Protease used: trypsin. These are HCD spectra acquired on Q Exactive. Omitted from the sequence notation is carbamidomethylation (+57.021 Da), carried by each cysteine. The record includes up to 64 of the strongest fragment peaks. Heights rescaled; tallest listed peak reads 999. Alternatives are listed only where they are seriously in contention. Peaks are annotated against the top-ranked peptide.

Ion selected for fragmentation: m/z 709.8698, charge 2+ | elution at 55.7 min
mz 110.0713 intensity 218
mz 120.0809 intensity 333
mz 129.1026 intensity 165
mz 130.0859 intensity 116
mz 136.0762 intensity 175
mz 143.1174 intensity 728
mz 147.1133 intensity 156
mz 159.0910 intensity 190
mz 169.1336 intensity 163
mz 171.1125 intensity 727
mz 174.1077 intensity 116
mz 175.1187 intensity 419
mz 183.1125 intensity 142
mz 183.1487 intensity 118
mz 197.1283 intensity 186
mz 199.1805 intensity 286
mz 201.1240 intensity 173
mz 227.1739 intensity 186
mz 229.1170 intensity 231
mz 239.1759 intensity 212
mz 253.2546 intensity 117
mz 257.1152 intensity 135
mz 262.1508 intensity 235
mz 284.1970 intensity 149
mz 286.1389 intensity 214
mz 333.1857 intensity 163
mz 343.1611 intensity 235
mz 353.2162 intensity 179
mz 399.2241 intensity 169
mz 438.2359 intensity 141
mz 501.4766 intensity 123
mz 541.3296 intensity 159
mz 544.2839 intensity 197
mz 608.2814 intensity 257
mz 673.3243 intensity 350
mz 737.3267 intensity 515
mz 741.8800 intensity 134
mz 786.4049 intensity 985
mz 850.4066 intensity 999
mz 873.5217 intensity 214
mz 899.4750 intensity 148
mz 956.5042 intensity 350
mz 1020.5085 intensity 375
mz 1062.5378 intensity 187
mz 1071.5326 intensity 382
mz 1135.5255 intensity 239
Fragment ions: y1 = 175.1187, y2 = 262.1508, y3 = 333.1857, y5 = 608.2814, y6 = 737.3267, y7 = 850.4066, y9 = 1020.5085, y10 = 1135.5255, b2 = 171.1125, b3 = 284.1970, b4 = 399.2241, y5-CH4SO = 544.2839, y6-CH4SO = 673.3243, y7-CH4SO = 786.4049, b5-H2O = 438.2359, a2 = 143.1174, int(LL-CO) = 199.1805, int(LD-CO) = 201.1240, int(LL) = 227.1739, int(LD) = 229.1170, int(LDG) = 286.1389
Candidate: GLLDGILEQM[+15.9949]ASR
How sure: confident, 99%
Next best: none close
Calculated monoisotopic mass: 1417.7235 Da; Bond coverage: 9 of 12; Residues whose order the peaks leave open: G1-L2, G5-I6, Q9-M10